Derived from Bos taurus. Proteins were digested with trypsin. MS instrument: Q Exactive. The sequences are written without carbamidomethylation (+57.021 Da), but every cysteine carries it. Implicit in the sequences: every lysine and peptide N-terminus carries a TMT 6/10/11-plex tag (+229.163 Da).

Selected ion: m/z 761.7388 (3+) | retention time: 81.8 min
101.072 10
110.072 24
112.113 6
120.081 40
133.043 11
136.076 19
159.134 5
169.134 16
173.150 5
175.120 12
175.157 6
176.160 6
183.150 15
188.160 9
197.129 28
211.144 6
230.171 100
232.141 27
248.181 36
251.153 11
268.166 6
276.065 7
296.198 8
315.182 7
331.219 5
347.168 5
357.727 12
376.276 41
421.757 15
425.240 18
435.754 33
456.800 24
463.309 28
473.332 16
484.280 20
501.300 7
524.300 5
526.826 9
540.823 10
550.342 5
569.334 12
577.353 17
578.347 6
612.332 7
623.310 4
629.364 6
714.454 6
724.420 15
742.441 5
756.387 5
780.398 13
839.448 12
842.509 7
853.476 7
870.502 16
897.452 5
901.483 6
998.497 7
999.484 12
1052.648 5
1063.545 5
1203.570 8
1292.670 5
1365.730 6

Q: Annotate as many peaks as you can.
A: {"y1": 376.276, "y2": 463.309, "y3": 577.353, "y4": 724.420, "y5": 839.448, "y6": 999.484, "y8": 1203.570, "b2": 501.300, "b2^2": 251.153, "b3": 629.364, "b3^2": 315.182, "b4": 742.441, "b5": 870.502, "b5^2": 435.754, "b6^2": 484.280, "b7^2": 540.823, "b8^2": 569.334, "b11^2": 780.398, "b3-NH3": 612.332, "b5-NH3": 853.476, "a5": 842.509, "int. PLG": 268.166, "imm Q": 101.072, "imm F": 120.081, "imm C(cam)": 133.043, "whole tag": 230.171}

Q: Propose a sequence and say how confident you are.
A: RDQIQPLGFCDFNSK (prob. 99%)